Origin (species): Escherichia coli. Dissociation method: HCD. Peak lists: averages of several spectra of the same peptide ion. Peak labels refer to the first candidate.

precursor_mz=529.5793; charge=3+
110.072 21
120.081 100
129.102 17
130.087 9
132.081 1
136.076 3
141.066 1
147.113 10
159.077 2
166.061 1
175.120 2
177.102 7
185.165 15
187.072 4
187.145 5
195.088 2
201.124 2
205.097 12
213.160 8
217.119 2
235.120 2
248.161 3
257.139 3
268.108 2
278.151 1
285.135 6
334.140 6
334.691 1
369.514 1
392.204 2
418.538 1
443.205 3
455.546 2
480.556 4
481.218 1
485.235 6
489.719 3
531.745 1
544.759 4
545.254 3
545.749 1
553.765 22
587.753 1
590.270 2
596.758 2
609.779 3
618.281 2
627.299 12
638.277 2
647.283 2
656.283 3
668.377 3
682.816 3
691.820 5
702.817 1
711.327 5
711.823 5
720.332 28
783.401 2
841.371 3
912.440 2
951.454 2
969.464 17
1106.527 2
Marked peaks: {"147.113": "y1", "248.161": "y2", "668.377": "y5", "334.691": "y5^2+", "783.401": "y6", "392.204": "y6^2+", "912.440": "y7", "969.464": "y8", "485.235": "y8^2+", "1106.527": "y9", "553.765": "y9^2+", "627.299": "y10^2+", "418.538": "y10^3+", "691.820": "y11^2+", "720.332": "y12^2+", "480.556": "y12^3+", "205.097": "b2", "334.140": "b3", "129.102": "y1-H2O", "130.087": "y1-NH3", "951.454": "y8-H2O", "544.759": "y9-H2O^2+", "545.254": "y9-NH3^2+", "682.816": "y11-H2O^2+", "711.327": "y12-H2O^2+", "177.102": "a2", "159.077": "internal GE-CO", "187.072": "internal GE", "195.088": "internal HG", "257.139": "internal FH-CO", "285.135": "internal FH", "110.072": "immonium H", "120.081": "immonium F", "136.076": "immonium Y", "545.749": "y9-NH3^2+ isotope", "711.823": "y12-H2O^2+ isotope"}
Peptide candidates:
#1 FGEFHGEDRYTTK 99%
Modifications: none
Share of listed intensity explained: 82%
Bonds covered: 10 of 12
Protein match: dTDP-4-amino-4,6-dideoxygalactose transaminase (wecE, P27833)
Species: Escherichia coli